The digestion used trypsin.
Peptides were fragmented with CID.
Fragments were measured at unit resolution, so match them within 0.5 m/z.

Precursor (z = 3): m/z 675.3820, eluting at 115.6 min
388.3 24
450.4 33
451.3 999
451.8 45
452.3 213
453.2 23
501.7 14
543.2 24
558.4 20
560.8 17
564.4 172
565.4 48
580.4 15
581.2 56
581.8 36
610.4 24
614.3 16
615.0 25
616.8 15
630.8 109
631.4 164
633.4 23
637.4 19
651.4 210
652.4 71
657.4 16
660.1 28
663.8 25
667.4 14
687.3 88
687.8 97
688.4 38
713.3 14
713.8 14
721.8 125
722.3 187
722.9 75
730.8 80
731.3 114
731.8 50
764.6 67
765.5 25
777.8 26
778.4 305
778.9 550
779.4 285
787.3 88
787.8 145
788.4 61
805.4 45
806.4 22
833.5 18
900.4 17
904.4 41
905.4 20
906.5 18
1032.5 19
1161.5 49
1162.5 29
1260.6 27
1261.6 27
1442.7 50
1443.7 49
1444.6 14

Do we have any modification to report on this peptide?
Yes, it carries a TMTpro tag on K16.

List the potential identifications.
SGGVNQYVVQEVLSIK(tmtpro)
Match probability: 0.99

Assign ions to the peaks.
451.3 = y1, 564.4 = y2, 651.4 = y3, 764.6 = y4, 610.4 = y8^2+, 660.1 = y9^2+, 543.2 = b6, 805.4 = b8, 904.4 = b9, 1032.5 = b10, 1161.5 = b11, 581.2 = b11^2+, 1260.6 = b12, 630.8 = b12^2+, 687.8 = b13^2+, 731.3 = b14^2+, 787.8 = b15^2+, 633.4 = y3-18, 1442.7 = b14-18, 721.8 = b14-18^2+, 778.9 = b15-18^2+, 565.4 = y2 isotope, 652.4 = y3 isotope, 765.5 = y4 isotope, 806.4 = b8 isotope, 905.4 = b9 isotope, 1162.5 = b11 isotope